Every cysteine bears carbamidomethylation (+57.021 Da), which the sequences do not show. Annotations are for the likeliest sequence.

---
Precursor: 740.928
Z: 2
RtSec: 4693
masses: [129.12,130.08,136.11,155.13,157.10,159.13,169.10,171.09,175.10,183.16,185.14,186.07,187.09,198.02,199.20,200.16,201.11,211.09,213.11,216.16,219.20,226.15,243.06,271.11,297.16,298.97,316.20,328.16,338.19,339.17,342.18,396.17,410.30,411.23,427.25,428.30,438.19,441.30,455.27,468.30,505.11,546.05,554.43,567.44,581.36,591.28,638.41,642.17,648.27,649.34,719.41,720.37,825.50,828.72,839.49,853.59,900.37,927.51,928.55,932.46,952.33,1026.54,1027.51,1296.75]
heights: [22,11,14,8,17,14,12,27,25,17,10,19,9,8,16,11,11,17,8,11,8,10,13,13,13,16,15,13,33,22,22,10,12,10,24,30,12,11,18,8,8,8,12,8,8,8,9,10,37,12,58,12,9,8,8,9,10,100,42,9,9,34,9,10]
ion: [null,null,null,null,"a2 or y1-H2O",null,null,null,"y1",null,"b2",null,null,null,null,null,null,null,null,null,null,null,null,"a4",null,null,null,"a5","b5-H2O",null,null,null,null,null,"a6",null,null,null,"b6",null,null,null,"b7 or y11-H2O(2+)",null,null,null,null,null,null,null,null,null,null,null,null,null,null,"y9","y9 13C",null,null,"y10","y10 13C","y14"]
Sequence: ALGGGVVPLSAVVADR - probable
PTMs: none; Intensity explained: 34%; Backbone bonds with an ion: 4 of 15; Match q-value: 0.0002; Residues whose order the peaks leave open: A1-L2, G3-V6, P8-D15

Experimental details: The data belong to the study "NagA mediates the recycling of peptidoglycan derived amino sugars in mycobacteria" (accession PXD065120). Biological source: Mycolicibacterium smegmatis. The sample: material: whole cells; medium: Middlebrook 7H9; time: mid-exponential phase (OD600 0.8); genotype: nagA deletion mutant. Proteins were digested with trypsin. The instrument used was Orbitrap Fusion. Expect fragment mass errors of up to 0.5 m/z.